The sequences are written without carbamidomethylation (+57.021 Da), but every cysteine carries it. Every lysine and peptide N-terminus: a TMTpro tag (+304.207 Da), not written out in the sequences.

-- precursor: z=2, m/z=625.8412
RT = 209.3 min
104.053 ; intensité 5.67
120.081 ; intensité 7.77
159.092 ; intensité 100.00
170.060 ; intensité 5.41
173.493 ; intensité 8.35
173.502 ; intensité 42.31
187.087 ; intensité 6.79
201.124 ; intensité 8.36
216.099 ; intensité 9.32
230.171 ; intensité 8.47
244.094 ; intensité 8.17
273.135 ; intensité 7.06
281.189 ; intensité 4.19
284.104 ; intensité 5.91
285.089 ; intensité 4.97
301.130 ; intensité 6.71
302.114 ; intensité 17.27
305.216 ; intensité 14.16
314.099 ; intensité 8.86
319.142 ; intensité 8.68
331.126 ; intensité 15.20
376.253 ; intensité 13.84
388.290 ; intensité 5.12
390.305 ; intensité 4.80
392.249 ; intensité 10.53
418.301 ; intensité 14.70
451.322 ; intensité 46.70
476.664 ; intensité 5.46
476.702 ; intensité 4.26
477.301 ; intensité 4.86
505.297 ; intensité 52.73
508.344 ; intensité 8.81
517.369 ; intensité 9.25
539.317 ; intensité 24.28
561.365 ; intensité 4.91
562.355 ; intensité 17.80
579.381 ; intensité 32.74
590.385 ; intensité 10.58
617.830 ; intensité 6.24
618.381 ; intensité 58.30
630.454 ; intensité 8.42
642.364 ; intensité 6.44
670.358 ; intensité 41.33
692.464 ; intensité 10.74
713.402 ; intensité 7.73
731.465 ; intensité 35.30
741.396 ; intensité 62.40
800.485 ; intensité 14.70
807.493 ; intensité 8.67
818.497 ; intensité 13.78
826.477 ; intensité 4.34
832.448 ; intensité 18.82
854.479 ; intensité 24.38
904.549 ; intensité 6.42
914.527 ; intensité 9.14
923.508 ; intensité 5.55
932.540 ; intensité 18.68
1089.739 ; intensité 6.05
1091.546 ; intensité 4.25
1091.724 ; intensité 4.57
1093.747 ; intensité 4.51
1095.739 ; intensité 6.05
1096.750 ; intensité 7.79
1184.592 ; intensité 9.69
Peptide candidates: {"AEILSNWN": "99%"}
Molecular formula: C50[13C]7H88N12[15N]2O17
Theoretical neutral mass: 1249.6627 Da
Precursor mass error: +4.1 ppm
Matched intensity: 39%
Bond coverage: 6 of 7
Assignments: y2 +WN (319.142), b1 +A (376.253), b2 +E (505.297), b3 +I (618.381), b4 +L (731.465), b5 +S (818.497), b6 +N (932.540), y2-H2O (301.130), y2-NH3 (302.114), b5-H2O (800.485), b6-H2O (914.527), a2 (477.301), a3 (590.385), a6 (904.549), imm W (159.092), whole tag (305.216)

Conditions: The sample under study is from Mus musculus. Cleavage enzyme: trypsin. Note that the data were acquired on Orbitrap Fusion with HCD fragmentation.